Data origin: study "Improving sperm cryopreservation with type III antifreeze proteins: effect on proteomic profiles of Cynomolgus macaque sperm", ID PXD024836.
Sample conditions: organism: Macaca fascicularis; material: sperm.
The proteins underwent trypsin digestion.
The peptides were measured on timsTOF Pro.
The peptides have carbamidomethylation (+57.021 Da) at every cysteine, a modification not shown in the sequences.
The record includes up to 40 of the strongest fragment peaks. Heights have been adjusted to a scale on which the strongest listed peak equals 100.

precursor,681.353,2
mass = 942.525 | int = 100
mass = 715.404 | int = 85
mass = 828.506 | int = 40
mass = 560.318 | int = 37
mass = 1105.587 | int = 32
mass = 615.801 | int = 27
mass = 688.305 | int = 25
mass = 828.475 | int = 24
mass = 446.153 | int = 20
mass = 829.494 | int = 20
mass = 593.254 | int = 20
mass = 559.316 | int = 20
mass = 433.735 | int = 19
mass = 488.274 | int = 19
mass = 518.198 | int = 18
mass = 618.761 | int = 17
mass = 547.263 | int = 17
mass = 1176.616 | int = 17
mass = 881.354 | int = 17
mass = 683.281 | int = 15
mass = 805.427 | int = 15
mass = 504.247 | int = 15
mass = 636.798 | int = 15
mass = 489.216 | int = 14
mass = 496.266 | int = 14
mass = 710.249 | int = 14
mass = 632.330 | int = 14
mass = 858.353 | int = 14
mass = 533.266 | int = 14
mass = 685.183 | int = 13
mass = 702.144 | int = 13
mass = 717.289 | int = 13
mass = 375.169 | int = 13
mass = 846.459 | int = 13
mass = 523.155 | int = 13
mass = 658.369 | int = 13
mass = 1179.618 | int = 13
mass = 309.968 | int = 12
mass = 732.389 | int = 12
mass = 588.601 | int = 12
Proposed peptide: NAAYNLGVAEAIR
Confidence: 99%
Molecular formula: C59H96N18O19; Calculated monoisotopic mass: 1360.7099 Da; Backbone bonds with an ion: 8 of 12; Order taken from the database: N1-A2, E10-R13
Ion assignments: 488.274 (y4), 559.316 (y5), 658.369 (y6), 715.404 (y7), 828.506 (y8), 942.525 (y9), 1105.587 (y10), 1176.616 (y11)